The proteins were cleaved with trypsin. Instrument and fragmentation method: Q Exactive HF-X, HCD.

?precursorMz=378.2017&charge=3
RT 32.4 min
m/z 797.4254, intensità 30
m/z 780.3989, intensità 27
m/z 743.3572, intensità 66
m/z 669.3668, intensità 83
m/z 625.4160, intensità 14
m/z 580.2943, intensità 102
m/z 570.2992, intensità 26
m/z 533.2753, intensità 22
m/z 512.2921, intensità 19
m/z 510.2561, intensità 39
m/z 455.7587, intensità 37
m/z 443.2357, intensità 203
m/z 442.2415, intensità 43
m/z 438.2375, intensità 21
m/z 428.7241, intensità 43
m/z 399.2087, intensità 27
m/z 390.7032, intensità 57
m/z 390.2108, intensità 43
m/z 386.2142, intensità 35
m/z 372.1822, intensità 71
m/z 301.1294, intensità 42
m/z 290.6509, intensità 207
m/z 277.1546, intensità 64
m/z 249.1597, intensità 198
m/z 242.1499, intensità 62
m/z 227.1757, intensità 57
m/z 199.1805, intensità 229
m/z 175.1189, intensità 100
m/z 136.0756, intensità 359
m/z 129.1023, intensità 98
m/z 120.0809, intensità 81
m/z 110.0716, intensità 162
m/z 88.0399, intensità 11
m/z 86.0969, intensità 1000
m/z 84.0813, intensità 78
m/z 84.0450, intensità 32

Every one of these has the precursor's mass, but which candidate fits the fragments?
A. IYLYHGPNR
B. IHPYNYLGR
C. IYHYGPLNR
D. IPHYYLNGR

A
Series b and y, matched ions: 10 for A, 2 for B, 4 for C and 2 for D.

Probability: 0.99
Peak labels: 86.0969 (Imm-L/I), 136.0756 (Imm-Y), 290.6509 (y5++), 443.2357 (y4), 249.1597 (a2), 110.0716 (Imm-H), 580.2943 (y5), 175.1189 (y1), 372.1822 (y6++), 743.3572 (y6), 277.1546 (b2), 428.7241 (y7++), 301.1294 (internal-YH), 510.2561 (y8++), 386.2142 (y3)